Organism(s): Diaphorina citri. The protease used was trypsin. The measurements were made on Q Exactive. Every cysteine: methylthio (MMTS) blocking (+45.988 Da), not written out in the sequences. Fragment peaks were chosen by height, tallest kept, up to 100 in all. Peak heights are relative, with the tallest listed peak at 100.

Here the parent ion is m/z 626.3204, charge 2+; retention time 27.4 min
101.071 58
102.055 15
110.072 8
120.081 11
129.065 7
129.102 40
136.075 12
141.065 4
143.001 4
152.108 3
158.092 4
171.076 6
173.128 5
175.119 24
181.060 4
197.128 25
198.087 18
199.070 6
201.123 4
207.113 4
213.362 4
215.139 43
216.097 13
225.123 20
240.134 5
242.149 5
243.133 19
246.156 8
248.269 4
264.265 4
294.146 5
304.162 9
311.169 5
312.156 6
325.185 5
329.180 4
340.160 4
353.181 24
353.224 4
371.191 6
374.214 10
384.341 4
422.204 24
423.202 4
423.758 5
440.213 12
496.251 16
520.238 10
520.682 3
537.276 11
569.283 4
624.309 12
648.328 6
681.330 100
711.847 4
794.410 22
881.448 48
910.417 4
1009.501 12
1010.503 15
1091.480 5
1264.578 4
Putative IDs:
1. ELQSLGSYQAR (firm)
PTMs: none
Elemental formula: C53H86N16O19
Mass error: +0.6 ppm
Bond coverage: 9 of 10
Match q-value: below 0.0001
Taxon: Diaphorina citri
Residues the ladder does not order: E1-L2
Annotation: imm. Q 101.071 | a1 102.055 | imm. Y 136.075 | y1-NH3 158.092 | SL-CO internal 173.128 | y1 175.119 | QS-H2O internal 198.087 | SL internal 201.123 | a2 215.139 | QS internal 216.097 | b2-H2O 225.123 | LQ internal 242.149 | b2 243.133 | y2 246.156 | LQS-H2O internal 311.169 | LQS internal 329.180 | b3-H2O 353.181 | b3 371.191 | y3 374.214 | b4-H2O 440.213 | y9-H2O^2+ 496.251 | y4 537.276 | y5 624.309 | y6 681.330 | y7 794.410 | y8 881.448 | y9 1009.501